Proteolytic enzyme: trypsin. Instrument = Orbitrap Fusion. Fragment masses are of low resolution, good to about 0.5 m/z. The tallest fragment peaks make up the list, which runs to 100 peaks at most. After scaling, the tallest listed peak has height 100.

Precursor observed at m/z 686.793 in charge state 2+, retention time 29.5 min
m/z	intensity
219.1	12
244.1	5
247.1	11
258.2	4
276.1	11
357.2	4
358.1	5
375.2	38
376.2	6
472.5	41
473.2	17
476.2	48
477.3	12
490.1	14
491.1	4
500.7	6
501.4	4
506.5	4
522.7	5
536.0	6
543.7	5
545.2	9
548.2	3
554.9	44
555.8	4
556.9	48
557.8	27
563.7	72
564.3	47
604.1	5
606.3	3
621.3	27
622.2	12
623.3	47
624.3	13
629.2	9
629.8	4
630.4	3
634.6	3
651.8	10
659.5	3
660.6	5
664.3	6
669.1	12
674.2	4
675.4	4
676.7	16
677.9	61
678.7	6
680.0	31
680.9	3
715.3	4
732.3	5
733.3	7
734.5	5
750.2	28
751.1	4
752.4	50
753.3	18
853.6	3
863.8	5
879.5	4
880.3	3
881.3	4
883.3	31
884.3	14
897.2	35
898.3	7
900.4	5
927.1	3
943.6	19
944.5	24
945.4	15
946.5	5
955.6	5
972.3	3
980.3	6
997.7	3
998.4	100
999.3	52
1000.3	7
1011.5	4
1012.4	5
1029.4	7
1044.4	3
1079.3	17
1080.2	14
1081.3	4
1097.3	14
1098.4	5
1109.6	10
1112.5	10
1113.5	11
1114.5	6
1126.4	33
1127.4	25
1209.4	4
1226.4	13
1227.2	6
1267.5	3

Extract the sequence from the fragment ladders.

The precursor's neutral mass is 1371.571 Da, given m/z 686.793 and charge 2+.

We read the y series from the C-terminus, starting from water plus a proton (19.018):
y2 276.1: +257.1 = a gap that fits A + W, or C(+57.02) + P, or E + K/Q, or R + T (order open)
y3 375.2: +99.1 = V
y4 476.2: +101.0 = T
y5 623.3: +147.1 = F
y6 752.4: +129.1 = E
y7 883.3: +130.9 = M
y8 998.4: +115.1 = D
y9 1126.4: +128.0 = K/Q
Final y -> MH+: 246.2 = a gap that fits D + M, or F + V, or M(+15.99) + V (order open)

b series read N-terminus first; origin at a proton (1.007):
b2 247.1: +246.1 = a gap that fits D + M, or F + V, or M(+15.99) + V (order open)
b4 490.1: +243.0 = a gap that fits D + K/Q, or E + N, or G + W, or R + S (order open)
b5 621.3: +131.2 = M
b6 750.2: +128.9 = E
b7 897.2: +147.0 = F
b9 1097.3: +200.1 = a gap that fits A + E, or L/I + S, or T + V (order open)
b10 1226.4: +129.1 = E
MH+ minus water minus the last b ion: 128.2 = K/Q

Together the steps give [gap 246.1](K/Q)DMEFTVE(K/Q), with each open stretch written as its mass.

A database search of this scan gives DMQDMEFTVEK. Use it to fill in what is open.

- DM: calculated 246.067, observed 246.1
Peptide mass: 1371.569 Da (calculated).

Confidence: 99%
What each peak is:
y2+	276.1
y3+	375.2
y4+	476.2
y5+	623.3
y6+	752.4
y7+	883.3
y8+	998.4
y9+	1126.4
y9++	563.7
y10++	629.2
b2+	247.1
b4+	490.1
b5+	621.3
b6+	750.2
b7+	897.2
b9+	1097.3
b10+	1226.4
y2-H2O+	258.2
y5-NH3+	606.3
b4-NH3+	473.2
b5-NH3+	604.1
b6-H2O+	732.3
b8-H2O+	980.3
b10-NH3+	1209.4
a2+	219.1
p-H2O++	677.9
y3+ isotope	376.2
y4+ isotope	477.3
b4+ isotope	491.1
b5+ isotope	622.2
y5+ isotope	624.3
b6+ isotope	751.1
y6+ isotope	753.3
y7+ isotope	884.3
b7+ isotope	898.3
y8+ isotope	999.3
b9+ isotope	1098.4
y9+ isotope	1127.4
b10+ isotope	1227.2